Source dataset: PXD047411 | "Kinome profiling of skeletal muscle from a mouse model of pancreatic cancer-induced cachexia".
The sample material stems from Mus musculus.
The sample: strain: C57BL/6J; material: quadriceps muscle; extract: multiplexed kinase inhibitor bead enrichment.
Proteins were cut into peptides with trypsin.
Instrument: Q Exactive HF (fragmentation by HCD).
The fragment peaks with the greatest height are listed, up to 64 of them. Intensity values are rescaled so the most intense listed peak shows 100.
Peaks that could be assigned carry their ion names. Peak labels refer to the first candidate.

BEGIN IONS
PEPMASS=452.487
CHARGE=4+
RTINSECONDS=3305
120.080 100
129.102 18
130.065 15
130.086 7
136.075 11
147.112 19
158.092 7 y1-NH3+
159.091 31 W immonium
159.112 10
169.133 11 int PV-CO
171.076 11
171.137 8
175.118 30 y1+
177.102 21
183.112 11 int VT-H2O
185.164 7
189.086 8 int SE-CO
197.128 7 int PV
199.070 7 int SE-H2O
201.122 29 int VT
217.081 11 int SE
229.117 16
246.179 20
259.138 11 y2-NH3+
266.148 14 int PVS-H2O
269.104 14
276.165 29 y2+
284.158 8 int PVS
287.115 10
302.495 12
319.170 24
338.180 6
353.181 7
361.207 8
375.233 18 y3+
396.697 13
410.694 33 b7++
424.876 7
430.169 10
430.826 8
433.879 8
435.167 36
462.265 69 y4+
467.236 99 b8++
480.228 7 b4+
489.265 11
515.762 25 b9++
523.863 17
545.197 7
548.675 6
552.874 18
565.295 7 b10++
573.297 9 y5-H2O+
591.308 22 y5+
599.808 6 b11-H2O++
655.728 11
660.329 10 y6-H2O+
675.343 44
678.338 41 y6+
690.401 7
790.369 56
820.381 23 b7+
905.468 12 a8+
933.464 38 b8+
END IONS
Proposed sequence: DAHRPGWLPVSESVTR
Est. probability: 99%
Lower-ranked matches: -
Modified residues: none | Chemical formula: C79H123N25O24 | Theoretical neutral mass: 1805.9173 Da | Intensity explained: 51% | Bond coverage: 10 of 15 | Species: Mus musculus | Neutral mass: 1805.919 Da